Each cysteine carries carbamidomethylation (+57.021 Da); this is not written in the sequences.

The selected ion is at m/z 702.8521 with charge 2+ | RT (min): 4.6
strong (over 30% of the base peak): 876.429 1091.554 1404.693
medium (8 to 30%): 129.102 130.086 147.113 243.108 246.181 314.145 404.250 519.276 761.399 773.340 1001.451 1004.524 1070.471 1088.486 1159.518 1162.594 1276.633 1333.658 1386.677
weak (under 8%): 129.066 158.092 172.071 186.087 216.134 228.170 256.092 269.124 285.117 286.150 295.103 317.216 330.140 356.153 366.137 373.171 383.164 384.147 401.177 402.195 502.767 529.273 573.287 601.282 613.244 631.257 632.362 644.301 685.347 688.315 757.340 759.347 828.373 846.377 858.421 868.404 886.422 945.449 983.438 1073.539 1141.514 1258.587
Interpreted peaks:
* 147.113 = y1 +K
* 246.181 = y2 +V
* 317.216 = y3 +A
* 404.250 = y4 +S
* 519.276 = y5 +D
* 632.362 = y6 +I
* 761.399 = y7 +E
* 876.429 = y8 +D
* 1004.524 = y9 +K
* 502.767 = y9 2+
* 1091.554 = y10 +S
* 1162.594 = y11 +A
* 1276.633 = y12 +N
* 1333.658 = y13 +G
* 129.066 = b2 +AG
* 243.108 = b3 +N
* 314.145 = b4 +A
* 401.177 = b5 +S
* 529.273 = b6 +K
* 644.301 = b7 +D
* 773.340 = b8 +E
* 886.422 = b9 +I
* 1001.451 = b10 +D
* 1088.486 = b11 +S
* 1159.518 = b12 +A
* 1258.587 = b13 +V
* 129.102 = y1-H2O
* 130.086 = y1-NH3
* 228.170 = y2-H2O
* 858.421 = y8-H2O
* 1073.539 = y10-H2O
* 573.287 = y11-NH3 2+
* 383.164 = b5-H2O
* 384.147 = b5-NH3
* 983.438 = b10-H2O
* 1070.471 = b11-H2O
* 1141.514 = b12-H2O
* 286.150 = a4
* 1404.693 = prec
* 158.092 = int(NA-CO)
* 172.071 = int(GN)
* 186.087 = int(NA)
* 216.134 = int(SK)
* 330.140 = int(GNAS)
* 373.171 = int(KDE)
* 402.195 = int(ASKD)
Ranking: {"AGNASKDEIDSAVK": "99%"}
PTMs: none; Matched intensity: 88%

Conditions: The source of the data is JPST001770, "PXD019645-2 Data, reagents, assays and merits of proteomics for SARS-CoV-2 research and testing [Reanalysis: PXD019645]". The protein sample was treated with trypsin for digestion. Measurements were performed with Orbitrap Fusion Lumos as the instrument.